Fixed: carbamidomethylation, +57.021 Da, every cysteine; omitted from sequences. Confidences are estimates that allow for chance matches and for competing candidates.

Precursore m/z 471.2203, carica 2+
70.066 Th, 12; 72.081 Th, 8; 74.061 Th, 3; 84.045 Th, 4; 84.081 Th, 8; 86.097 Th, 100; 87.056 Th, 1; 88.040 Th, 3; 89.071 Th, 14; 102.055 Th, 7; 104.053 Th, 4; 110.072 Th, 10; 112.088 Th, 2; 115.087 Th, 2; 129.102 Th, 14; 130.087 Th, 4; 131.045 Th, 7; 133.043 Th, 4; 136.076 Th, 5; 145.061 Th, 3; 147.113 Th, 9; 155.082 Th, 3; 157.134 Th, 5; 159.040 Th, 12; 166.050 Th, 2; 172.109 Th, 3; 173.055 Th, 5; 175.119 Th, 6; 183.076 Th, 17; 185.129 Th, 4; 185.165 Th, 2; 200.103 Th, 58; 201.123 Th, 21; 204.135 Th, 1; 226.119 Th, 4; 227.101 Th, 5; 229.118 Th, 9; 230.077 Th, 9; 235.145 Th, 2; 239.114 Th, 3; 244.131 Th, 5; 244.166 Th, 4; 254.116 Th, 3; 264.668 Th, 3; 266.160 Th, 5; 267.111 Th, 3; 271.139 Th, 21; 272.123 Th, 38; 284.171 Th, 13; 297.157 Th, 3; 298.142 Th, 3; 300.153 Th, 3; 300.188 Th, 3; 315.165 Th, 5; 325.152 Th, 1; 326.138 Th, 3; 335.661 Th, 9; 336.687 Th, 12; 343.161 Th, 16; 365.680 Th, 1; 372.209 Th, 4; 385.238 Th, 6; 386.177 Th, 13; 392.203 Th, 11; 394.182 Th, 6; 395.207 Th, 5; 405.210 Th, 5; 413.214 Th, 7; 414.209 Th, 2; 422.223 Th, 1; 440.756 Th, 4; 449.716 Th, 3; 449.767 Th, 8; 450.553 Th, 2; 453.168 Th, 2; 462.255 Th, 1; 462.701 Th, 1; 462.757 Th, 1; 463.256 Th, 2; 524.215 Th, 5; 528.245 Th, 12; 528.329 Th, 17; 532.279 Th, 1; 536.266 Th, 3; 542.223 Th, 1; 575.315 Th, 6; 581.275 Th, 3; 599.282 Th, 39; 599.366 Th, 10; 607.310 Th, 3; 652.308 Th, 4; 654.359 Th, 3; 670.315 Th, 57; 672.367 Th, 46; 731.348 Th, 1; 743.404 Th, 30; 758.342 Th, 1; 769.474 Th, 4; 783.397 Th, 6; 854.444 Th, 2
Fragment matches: {"imm. E-H2O": 84.045, "imm. K-NH3": 84.081, "imm. L/I": 86.097, "imm. D": 88.040, "imm. E": 102.055, "imm. H": 110.072, "y1-H2O": 129.102, "y1-NH3": 130.087, "a1": 131.045, "y1": 147.113, "int. LA-CO": 157.134, "b1": 159.040, "int. LA": 185.129, "int. EH-CO": 239.114, "a2": 244.131, "b2-H2O": 254.116, "y2-H2O": 266.160, "int. EH": 267.111, "b2": 272.123, "y2": 284.171, "a3": 315.165, "b3-H2O": 325.152, "y6^2": 335.661, "b3": 343.161, "y7^2": 392.203, "y3-H2O": 395.207, "y3": 413.214, "parent-NH3^2": 462.701, "y4": 528.245, "y5": 599.282, "y6-H2O": 652.308, "y6": 670.315, "y7": 783.397}
Peptide call: [Carbamyl]-DLAADEHK
Conf.: very high
Formula: C38H60N12O16 | Monoisotopic mass: 940.4250 Da | Error: +1.1 ppm | Explained intensity: 48% | Backbone bonds with an ion: 7 of 7 | Neutral mass: 940.426 Da | Residues the ladder does not order: none

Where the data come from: The sample analysed here came from Homo sapiens. The sample: strain: U2OS; treatment: untreated; time: 0 h; extract: His10-SUMO-2 conjugate purification (denaturing). Digestion of the proteins employed trypsin. The spectra were recorded with HCD fragmentation.